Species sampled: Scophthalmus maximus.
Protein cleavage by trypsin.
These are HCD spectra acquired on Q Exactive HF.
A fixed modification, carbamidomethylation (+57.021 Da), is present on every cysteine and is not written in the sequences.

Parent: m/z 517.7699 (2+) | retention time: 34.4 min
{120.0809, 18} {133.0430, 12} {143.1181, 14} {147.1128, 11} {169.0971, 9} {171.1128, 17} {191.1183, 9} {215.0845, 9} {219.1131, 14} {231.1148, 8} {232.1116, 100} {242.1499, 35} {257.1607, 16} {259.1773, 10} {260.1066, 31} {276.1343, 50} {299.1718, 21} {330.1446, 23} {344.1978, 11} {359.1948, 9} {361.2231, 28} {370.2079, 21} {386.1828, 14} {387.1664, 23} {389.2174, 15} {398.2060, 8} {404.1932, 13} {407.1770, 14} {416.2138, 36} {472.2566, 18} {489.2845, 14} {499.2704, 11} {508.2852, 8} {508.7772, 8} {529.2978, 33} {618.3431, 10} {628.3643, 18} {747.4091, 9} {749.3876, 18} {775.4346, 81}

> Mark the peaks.
120.0809 = imm F | 133.0430 = a1+ | 143.1181 = int(IG-CO) | 147.1128 = y1+ | 171.1128 = int(IG) | 232.1116 = a2+ | 260.1066 = b2+ | 359.1948 = y3+ | 398.2060 = y4-H2O+ | 407.1770 = b3+ | 416.2138 = y4+ | 529.2978 = y5+ | 628.3643 = y6+ | 775.4346 = y7+

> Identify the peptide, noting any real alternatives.
CVFVIGPDK
How sure: 99%

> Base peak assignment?
mz=232.1116; ion=a2+; description=the first 2 residues (CV), charge 1+, minus CO